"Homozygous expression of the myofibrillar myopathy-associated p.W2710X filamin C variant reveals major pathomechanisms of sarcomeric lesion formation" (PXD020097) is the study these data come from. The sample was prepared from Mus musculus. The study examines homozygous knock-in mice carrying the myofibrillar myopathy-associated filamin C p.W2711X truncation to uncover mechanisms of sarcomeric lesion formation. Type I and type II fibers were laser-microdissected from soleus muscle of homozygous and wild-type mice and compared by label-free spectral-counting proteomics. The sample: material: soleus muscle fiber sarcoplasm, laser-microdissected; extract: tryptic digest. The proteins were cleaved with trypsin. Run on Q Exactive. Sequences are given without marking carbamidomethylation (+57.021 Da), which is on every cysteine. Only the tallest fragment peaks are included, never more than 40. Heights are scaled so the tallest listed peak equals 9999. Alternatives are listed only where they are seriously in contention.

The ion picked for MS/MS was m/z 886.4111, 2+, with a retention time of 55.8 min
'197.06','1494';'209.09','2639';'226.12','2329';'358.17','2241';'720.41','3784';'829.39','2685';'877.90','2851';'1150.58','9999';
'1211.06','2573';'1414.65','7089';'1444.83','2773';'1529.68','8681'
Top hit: NKDT[+27.9949]GTYEDFVEGLR
Estimated confidence: 20%
Competing matches: NKDTGT[+27.9949]YEDFVEGLR (20%)
Too few site-determining ions to place the modification firmly.
Precursor neutral mass: 1770.808 Da
Labelled peaks (best match):
720.41 → y6
1414.65 → y12
1529.68 → y13
829.39 → y14++
358.17 → b3
226.12 → b2-NH3
877.90 → precursor-NH3++